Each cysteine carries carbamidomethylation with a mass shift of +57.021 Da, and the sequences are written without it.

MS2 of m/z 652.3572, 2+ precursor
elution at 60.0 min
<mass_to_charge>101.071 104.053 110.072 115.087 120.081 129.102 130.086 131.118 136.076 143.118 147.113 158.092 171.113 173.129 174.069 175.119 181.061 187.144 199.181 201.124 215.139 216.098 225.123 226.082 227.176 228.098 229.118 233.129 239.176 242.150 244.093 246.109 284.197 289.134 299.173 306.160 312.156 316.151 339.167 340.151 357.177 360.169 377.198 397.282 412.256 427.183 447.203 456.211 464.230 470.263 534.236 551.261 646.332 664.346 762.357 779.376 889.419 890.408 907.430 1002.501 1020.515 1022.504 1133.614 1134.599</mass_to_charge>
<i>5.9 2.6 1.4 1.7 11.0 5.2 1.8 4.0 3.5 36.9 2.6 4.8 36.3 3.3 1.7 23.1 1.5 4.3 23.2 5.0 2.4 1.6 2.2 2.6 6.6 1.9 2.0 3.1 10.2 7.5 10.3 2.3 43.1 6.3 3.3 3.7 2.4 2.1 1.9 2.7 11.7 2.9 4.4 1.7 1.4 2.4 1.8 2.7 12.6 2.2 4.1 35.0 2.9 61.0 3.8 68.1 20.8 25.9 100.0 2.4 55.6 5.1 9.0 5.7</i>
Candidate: GIIIQDISSAMR
Confidence in the match: confident
Theoretical neutral mass: 1302.6966 Da
Precursor mass error: +2.5 ppm
Explained intensity: 87%
Backbone bonds with an ion: 10 of 11
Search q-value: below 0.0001
Peak identities: {"101.07": "imm Q", "104.05": "imm M", "143.12": "a2", "158.09": "y1-NH3", "171.11": "b2", "173.13": "IS-CO internal", "175.12": "y1", "199.18": "II-CO internal", "201.12": "IS internal", "216.10": "QD-CO internal", "227.18": "II internal", "228.10": "SSA-H2O internal", "229.12": "DI internal", "242.15": "IQ internal", "244.09": "QD internal", "246.11": "SSA internal", "284.20": "b3", "289.13": "y2-NH3", "306.16": "y2", "316.15": "DIS internal", "357.18": "IQD internal", "360.17": "y3-NH3", "377.20": "y3", "397.28": "b4", "447.20": "y4-NH3", "464.23": "y4", "470.26": "IIQD internal", "534.24": "y5-NH3", "551.26": "y5", "646.33": "y6-H2O", "664.35": "y6", "779.38": "y7", "889.42": "y8-H2O", "890.41": "y8-NH3", "907.43": "y8", "1002.50": "y9-H2O", "1020.52": "y9"}

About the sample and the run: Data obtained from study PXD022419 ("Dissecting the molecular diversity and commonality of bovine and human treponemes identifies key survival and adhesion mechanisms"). Sample details: material: cell pellet. Digestion was done with trypsin. For these measurements the instrument was Q Exactive.